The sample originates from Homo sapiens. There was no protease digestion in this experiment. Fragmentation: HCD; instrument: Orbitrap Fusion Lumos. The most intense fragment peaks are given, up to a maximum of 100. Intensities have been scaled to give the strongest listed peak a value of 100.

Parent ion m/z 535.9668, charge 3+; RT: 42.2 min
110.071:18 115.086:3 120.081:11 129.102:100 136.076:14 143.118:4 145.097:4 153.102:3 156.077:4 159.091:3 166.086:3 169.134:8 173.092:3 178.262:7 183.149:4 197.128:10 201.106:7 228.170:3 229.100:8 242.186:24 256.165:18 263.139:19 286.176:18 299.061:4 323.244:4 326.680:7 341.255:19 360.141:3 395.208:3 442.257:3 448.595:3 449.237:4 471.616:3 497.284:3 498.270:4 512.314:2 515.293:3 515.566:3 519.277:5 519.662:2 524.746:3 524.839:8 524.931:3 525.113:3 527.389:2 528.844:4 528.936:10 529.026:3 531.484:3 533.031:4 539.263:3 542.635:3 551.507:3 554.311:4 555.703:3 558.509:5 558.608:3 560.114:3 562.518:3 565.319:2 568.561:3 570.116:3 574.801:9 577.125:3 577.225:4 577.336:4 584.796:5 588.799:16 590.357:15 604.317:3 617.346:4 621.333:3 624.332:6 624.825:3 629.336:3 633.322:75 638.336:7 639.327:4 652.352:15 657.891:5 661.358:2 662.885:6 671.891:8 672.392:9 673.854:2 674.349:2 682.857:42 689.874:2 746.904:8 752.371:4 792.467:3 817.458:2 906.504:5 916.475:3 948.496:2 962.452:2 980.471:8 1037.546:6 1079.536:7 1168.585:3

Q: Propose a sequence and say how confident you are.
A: IKVPMMNSKKYPVA
Certainty: confident

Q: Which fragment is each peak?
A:
136.076,immonium Y
242.186,b2
286.176,y3
323.244,b3-H2O
341.255,b3
360.141,internal PMM
449.237,y4
498.270,y13+++
519.277,y9++
577.336,y5
584.796,y10++
633.322,y11++
652.352,b11-NH3++
673.854,y12-H2O++
674.349,y12-NH3++
682.857,y12++
746.904,y13++
792.467,y7
906.504,y8
1037.546,y9
1168.585,y10